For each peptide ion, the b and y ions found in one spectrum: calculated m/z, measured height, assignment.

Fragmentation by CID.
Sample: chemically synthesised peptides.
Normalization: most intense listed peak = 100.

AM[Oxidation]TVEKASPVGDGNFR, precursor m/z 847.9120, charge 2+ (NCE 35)
948.453[100%] = y9
493.252[88%] = y4
1019.490[88%] = y10
861.421[81%] = y8
1202.572[56%] = b12
1147.585[44%] = y11
738.876[38%] = y14++
1276.628[38%] = y12
665.300[31%] = y6
747.371[25%] = b7
834.403[25%] = b8
548.238[6%] = b5
688.352[6%] = y13++
812.393[6%] = y15++

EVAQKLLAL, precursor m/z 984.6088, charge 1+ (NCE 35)
853.514[100%] = b8
782.477[82%] = b7
669.393[39%] = b6
556.309[10%] = b5
557.402[7%] = y5
756.498[7%] = y7
428.214[6%] = b4
685.461[6%] = y6
855.566[2%] = y8

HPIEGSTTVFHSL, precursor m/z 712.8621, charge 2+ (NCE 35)
644.333[100%] = y12++
603.799[71%] = b11++
647.315[62%] = b12++
1190.605[52%] = y11
1069.531[33%] = b10
235.119[24%] = b2
922.463[24%] = b9
1077.521[19%] = y10
356.193[14%] = y3
503.261[14%] = y4
602.330[10%] = y5
621.299[10%] = b6
823.394[10%] = b8
891.457[10%] = y8
948.479[10%] = y9
1287.658[10%] = y12
477.246[5%] = b4
534.267[5%] = b5
595.806[5%] = y11++
804.425[5%] = y7

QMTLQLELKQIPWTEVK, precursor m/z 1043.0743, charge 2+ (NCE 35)
759.404[100%] = y6
1326.745[54%] = b11
872.488[24%] = y7
1000.546[24%] = y8
1128.641[24%] = y9
913.525[22%] = y15++
1241.725[22%] = y10
1370.768[19%] = y11
1483.852[16%] = y12
979.045[13%] = y16++
806.459[12%] = y13++
957.507[12%] = b8
863.001[9%] = y14++
844.423[7%] = b7
970.021[7%] = b16++
1213.661[7%] = b10
476.271[6%] = y4
1611.911[6%] = y13
662.351[4%] = y5
920.487[4%] = b15++
1085.602[4%] = b9
712.403[3%] = b12++
715.381[3%] = b6
742.430[3%] = y12++
1609.877[3%] = b13
474.238[1%] = b4
602.297[1%] = b5
621.366[1%] = y10++
663.876[1%] = b11++
855.966[1%] = b14++
1710.925[1%] = b14
1839.967[1%] = b15

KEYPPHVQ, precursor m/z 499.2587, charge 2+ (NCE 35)
577.309[100%] = y5
740.373[93%] = y6
869.415[80%] = y7
426.224[67%] = b7++
851.441[67%] = b7
376.690[60%] = b6++
421.208[53%] = b3
752.373[53%] = b6
435.211[47%] = y7++
480.257[47%] = y4
246.145[27%] = y2
147.076[20%] = y1
518.261[20%] = b4
240.632[13%] = y4++
258.145[13%] = b2
370.690[13%] = y6++
383.204[13%] = y3
289.158[7%] = y5++